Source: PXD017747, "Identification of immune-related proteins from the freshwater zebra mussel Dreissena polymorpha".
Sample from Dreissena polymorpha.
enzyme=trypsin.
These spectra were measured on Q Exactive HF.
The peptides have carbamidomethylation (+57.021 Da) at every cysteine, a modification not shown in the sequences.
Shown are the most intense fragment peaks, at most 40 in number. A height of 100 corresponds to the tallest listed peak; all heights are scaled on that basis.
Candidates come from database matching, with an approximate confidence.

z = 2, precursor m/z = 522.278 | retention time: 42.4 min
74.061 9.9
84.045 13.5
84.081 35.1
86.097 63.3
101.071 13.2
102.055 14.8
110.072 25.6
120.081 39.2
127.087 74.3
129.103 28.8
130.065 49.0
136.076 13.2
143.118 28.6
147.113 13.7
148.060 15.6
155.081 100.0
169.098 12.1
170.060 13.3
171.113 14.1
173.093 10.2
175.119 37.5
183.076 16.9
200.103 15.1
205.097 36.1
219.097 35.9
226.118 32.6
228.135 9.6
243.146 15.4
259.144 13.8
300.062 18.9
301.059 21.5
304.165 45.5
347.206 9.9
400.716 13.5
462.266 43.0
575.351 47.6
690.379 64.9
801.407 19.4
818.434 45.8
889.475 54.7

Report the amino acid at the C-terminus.
R, that is, arginine.

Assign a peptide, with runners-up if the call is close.
GPAQDISSLR (almost certain)

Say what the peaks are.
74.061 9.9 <unknown>
84.045 13.5 <imm. Q-NH3>
84.081 35.1 <unknown>
86.097 63.3 <imm. L/I>
101.071 13.2 <imm. Q>
102.055 14.8 <unknown>
110.072 25.6 <unknown>
120.081 39.2 <unknown>
127.087 74.3 <a2>
129.103 28.8 <unknown>
130.065 49.0 <unknown>
136.076 13.2 <unknown>
143.118 28.6 <unknown>
147.113 13.7 <unknown>
148.060 15.6 <unknown>
155.081 100.0 <b2>
169.098 12.1 <internal PA>
170.060 13.3 <unknown>
171.113 14.1 <unknown>
173.093 10.2 <unknown>
175.119 37.5 <y1>
183.076 16.9 <unknown>
200.103 15.1 <internal AQ>
205.097 36.1 <unknown>
219.097 35.9 <unknown>
226.118 32.6 <b3>
228.135 9.6 <unknown>
243.146 15.4 <unknown>
259.144 13.8 <unknown>
300.062 18.9 <unknown>
301.059 21.5 <unknown>
304.165 45.5 <unknown>
347.206 9.9 <unknown>
400.716 13.5 <y7-H2O^2>
462.266 43.0 <y4>
575.351 47.6 <y5>
690.379 64.9 <y6>
801.407 19.4 <y7-NH3>
818.434 45.8 <y7>
889.475 54.7 <y8>

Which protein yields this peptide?
Uncharacterized protein (DPMN_177003, A0A9D4IK52), residues 33 to 42 (other genes whose proteins hold it: 2).